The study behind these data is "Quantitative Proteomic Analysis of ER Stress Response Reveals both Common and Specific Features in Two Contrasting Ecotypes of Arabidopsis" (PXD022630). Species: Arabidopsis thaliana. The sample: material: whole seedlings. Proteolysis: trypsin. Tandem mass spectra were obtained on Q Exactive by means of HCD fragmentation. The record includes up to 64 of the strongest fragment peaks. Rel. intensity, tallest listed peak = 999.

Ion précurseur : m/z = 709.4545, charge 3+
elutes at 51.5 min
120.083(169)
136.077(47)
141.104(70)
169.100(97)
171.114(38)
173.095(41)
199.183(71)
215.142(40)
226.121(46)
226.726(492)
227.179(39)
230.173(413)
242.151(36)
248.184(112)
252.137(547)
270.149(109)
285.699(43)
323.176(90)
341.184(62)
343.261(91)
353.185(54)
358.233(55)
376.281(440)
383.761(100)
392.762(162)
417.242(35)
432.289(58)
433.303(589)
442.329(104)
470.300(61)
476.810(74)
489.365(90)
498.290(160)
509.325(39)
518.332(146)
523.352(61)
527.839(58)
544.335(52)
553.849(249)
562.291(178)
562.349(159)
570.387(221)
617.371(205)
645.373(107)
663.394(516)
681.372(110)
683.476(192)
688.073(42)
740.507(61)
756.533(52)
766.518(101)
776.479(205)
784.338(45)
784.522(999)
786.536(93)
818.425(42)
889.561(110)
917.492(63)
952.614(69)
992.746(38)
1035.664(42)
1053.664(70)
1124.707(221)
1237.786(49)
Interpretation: [+229.1629]-LVQLTPATAILLTEGK[+229.1629] [near certain]
PTMs: a TMT 6/10/11-plex tag on the N-terminus and a TMT 6/10/11-plex tag on K16 | Molecular formula: C92[13C]8H174N20[15N]2O27 | Explained intensity: 63% | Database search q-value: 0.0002
Interpreted peaks: y1 = 376.28; y2 = 433.30; y3 = 562.35; y4 = 663.39; y5 = 776.48; y6 = 889.56; b1 = 343.26; b2 = 442.33; b3 = 570.39; b4 = 683.48; b5 = 784.52; b7 = 952.61; b8 = 1053.66; b9 = 1124.71; b10 = 1237.79; y3-H2O = 544.34; b5-H2O = 766.52; b8-H2O = 1035.66; a5 = 756.53; internal-PA-CO = 141.10; internal-PA = 169.10; internal-AT = 173.10; internal-IL-CO = 199.18; internal-LT = 215.14; internal-IL = 227.18; internal-QL = 242.15; internal-TPA-H2O = 252.14; internal-TPA = 270.15; internal-PATA = 341.18; whole tag = 230.17